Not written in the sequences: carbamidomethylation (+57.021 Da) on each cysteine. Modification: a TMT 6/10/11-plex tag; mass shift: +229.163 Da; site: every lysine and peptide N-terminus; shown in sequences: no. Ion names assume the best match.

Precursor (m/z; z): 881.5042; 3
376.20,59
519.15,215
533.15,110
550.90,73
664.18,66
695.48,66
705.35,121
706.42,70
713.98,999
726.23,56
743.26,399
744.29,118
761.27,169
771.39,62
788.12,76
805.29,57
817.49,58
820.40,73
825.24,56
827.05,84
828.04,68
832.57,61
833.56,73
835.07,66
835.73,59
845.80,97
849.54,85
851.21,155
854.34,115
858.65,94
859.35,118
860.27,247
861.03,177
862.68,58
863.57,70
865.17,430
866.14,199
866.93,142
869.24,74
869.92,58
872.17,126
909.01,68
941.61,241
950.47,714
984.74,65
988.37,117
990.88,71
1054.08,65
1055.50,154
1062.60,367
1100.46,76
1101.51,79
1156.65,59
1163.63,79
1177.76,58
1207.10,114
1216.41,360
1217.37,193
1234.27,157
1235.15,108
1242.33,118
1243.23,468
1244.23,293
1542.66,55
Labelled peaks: 533.15 is y4+; 743.26 is y6+ +PL; 1100.46 is y7+ +K; 550.90 is y7++; 664.18 is y9++ +NL; 713.98 is y10++ +V; 771.39 is y11++ +D; 1062.60 is y16++; 1163.63 is y18++ +SD; 519.15 is b3+ +SSD; 761.27 is b5+ +LE; 860.27 is b6+ +V; 988.37 is b7+ +Q; 1101.51 is b8+ +L; 1216.41 is b9+ +D; 1542.66 is b12+ +VNL; 950.47 is b13++ +K; 1055.50 is b15++ +PL; 1177.76 is b17++ +PF; 726.23 is y6-NH3+; 376.20 is a2+; 705.35 is y10-NH3++ or y10-H2O++; 941.61 is y14++ or b13-H2O++; 744.29 is y6+ iso1; 1217.37 is b9+ iso1
Candidate: SSDLEVQLDVNLKPLPFNR
Estimated confidence: confident, 99%
PTMs: only the fixed ones
Molecular formula: C113[13C]8H198N28[15N]2O35
Precursor mass error: +2.4 ppm
Explained intensity: 54%
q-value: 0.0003
Taxon: Homo sapiens

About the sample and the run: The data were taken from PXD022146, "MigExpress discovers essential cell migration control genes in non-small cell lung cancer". Species sampled: Homo sapiens. The protein sample was treated with trypsin for digestion. The spectra come from Orbitrap Fusion Lumos, and fragmentation was by CID. Fragment m/z values are accurate only to about 0.5.